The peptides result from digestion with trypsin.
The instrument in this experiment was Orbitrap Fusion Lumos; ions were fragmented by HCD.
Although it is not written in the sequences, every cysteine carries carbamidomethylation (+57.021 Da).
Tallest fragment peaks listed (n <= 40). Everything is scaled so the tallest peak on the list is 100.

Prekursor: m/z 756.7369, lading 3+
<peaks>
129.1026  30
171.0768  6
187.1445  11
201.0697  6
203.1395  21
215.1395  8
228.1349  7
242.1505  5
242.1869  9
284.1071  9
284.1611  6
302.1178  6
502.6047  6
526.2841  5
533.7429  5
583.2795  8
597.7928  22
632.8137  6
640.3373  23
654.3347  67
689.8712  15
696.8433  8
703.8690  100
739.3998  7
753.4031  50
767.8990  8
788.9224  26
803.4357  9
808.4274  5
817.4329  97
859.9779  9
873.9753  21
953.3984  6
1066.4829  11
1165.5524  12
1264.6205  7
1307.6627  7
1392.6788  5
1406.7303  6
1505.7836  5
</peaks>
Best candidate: KLPETGTHDSAGLVVAGLMSTLA [very likely, 90%]
Modified residues: none | Chemical formula: C98H166N26O33S | Monoisotopic mass: 2267.1831 Da | Explained intensity: 68% | Bond coverage: 9 of 22 | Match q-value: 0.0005 | Observed mass: 2267.189 Da | Termini: one end was not made by the enzyme | Residues whose order the peaks leave open: K1-L2, P3-G12, M19-T21, L22-A23
Identified fragments: 203.1395 -> y2; 242.1869 -> b2; 597.7928 -> b12++; 1307.6627 -> b13; 654.3347 -> b13++; 1406.7303 -> b14; 703.8690 -> b14++; 753.4031 -> b15++; 788.9224 -> b16++; 817.4329 -> b17++; 873.9753 -> b18++; 808.4274 -> b17-H2O++; 187.1445 -> internal TL-CO; 215.1395 -> internal TL; 228.1349 -> internal VAG; 242.1505 -> internal AGL